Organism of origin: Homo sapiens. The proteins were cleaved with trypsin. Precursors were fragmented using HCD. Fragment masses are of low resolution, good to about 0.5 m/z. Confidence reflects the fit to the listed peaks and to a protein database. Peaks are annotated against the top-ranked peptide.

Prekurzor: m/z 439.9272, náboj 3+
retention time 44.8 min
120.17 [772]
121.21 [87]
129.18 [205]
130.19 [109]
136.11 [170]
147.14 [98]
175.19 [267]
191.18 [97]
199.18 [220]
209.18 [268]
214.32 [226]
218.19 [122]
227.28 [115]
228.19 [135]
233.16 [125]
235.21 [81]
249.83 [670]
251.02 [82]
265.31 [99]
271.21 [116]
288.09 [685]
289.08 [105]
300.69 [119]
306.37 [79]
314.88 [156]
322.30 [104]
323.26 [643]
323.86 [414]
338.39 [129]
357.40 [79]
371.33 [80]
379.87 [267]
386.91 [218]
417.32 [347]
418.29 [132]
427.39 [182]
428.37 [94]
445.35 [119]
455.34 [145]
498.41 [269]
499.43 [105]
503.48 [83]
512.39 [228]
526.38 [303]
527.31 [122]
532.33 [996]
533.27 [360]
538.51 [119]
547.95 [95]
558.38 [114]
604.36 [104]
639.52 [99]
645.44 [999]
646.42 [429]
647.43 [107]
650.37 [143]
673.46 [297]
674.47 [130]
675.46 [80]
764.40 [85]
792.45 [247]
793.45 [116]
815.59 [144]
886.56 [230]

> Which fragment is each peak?
y1 175.19
y2 288.09
y3 417.32
y3(2+) 209.18
y4 532.33
y5 645.44
y5(2+) 323.26
y6 792.45
b4 455.34
b4(2+) 228.19
b5 526.38
b6 673.46
y2-17 271.21
a1 129.18
a4 427.39
imm F 120.17
y3+i 418.29
b5+i 527.31
y4+i 533.27
y5+i 646.42
b6+i 674.47
y6+i 793.45

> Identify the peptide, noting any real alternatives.
RKGLAFLDELR (firm, 99%)

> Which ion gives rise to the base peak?
m/z 645.44 is due to y5, that is, the last 5 residues (LDELR), charge 1+.